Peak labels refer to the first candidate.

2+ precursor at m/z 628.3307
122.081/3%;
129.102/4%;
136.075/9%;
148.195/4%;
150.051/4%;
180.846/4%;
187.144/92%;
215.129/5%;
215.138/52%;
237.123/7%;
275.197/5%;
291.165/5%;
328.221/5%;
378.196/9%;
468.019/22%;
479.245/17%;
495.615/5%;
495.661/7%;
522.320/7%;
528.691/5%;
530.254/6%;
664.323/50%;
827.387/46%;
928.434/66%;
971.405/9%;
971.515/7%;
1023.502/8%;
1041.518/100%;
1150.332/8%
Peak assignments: y1-H2O 129.102; Y immonium 136.075; a2 187.144; b2 215.138; y3 291.165; b3 328.221; y4 378.196; y5 479.245; y7 664.323; y8 827.387; y9 928.434; y10-H2O 1023.502; y10 1041.518
Candidates: {"TILTYGQTSSGK": "near certain"}
Mods: none
Monoisotopic mass: 1254.6456 Da
Bonds covered: 7 of 11
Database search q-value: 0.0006
Organism: Spironucleus salmonicida
Neutral mass: 1254.647 Da

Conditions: Species of origin: Spironucleus salmonicida. Experimental condition: extract: native anti-HA co-immunoprecipitation eluate. The digest was prepared with trypsin. Tandem mass spectra were obtained on Orbitrap Fusion Lumos.